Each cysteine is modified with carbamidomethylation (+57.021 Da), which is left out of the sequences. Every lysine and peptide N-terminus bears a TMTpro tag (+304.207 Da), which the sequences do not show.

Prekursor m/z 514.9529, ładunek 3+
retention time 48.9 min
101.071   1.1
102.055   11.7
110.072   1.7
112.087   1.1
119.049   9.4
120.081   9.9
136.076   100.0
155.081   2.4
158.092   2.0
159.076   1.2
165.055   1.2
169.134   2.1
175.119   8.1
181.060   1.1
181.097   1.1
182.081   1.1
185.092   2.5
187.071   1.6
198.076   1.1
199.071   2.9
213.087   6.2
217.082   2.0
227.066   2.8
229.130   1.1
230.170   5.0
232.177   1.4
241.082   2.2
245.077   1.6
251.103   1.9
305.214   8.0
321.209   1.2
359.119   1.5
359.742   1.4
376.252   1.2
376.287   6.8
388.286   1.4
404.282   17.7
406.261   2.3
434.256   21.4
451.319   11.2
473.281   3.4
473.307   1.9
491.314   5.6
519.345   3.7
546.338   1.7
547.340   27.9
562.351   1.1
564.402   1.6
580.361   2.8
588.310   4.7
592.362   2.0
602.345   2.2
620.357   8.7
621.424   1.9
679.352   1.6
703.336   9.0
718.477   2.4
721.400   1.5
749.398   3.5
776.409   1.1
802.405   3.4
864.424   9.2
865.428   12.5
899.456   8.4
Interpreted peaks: 175.119 is y1 | 473.281 is y4 | 588.310 is y5 | 703.336 is y6 | 802.405 is y7 | 899.456 is y8 | 434.256 is b1 | 547.340 is b2 | 158.092 is y1-NH3 | 229.130 is y2-NH3 | 406.261 is a1 | 519.345 is a2 | 359.119 is int DDQ | 101.071 is imm. Q | 102.055 is imm. E | 112.087 is imm. R-NH3 | 305.214 is tag ion
Best match: ELPPVDDQVAR
Estimated confidence: secure
Close rivals: n/a
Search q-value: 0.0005 | Order not shown by the fragments: Q8-A10

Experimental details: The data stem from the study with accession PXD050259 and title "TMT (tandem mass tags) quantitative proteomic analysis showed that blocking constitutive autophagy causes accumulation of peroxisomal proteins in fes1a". The material is from Arabidopsis thaliana. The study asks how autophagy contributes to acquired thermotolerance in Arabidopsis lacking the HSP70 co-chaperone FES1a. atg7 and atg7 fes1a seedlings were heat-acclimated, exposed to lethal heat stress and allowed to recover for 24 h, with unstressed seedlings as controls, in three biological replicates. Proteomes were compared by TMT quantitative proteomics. Sample details: material: seedlings; medium: MS solid medium. Enzyme used for proteolysis: trypsin. Acquisition details: instrument Q Exactive HF, fragmentation HCD.